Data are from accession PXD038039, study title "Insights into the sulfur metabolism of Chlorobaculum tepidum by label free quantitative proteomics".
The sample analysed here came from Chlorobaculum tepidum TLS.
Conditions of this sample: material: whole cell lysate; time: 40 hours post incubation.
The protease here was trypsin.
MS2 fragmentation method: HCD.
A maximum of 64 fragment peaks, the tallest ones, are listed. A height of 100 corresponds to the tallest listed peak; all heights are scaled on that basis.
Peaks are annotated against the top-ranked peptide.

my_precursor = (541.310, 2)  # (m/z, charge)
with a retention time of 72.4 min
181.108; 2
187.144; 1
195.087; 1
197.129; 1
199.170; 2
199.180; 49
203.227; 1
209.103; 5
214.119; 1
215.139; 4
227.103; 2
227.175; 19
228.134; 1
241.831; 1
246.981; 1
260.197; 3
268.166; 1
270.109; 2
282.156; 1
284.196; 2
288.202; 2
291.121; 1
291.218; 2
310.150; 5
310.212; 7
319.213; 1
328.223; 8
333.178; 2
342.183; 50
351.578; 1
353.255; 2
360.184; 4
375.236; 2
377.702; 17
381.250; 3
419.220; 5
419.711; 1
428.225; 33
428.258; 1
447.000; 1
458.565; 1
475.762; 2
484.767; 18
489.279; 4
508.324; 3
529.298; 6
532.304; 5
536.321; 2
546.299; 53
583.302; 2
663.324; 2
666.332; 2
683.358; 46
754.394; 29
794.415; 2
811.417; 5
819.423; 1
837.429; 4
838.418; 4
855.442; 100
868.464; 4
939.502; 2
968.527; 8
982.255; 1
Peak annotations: y(6) (754.394) | y(6)^2 (377.702) | y(7) (855.442) | y(7)^2 (428.225) | y(8) (968.527) | y(8)^2 (484.767) | b(2) (227.175) | b(3) (328.223) | y(7)-H2O (837.429) | y(7)-NH3 (838.418) | y(7)-H2O^2 (419.220) | y(7)-NH3^2 (419.711) | y(8)-H2O^2 (475.762) | b(3)-H2O (310.212) | a(2) (199.180) | precursor-H2O^2 (532.304) | internal LT-CO (187.144) | internal LT-H2O (197.129) | internal LT (215.139)
Call: LLTTMIYAR (70%)
Measured neutral mass: 1080.605 Da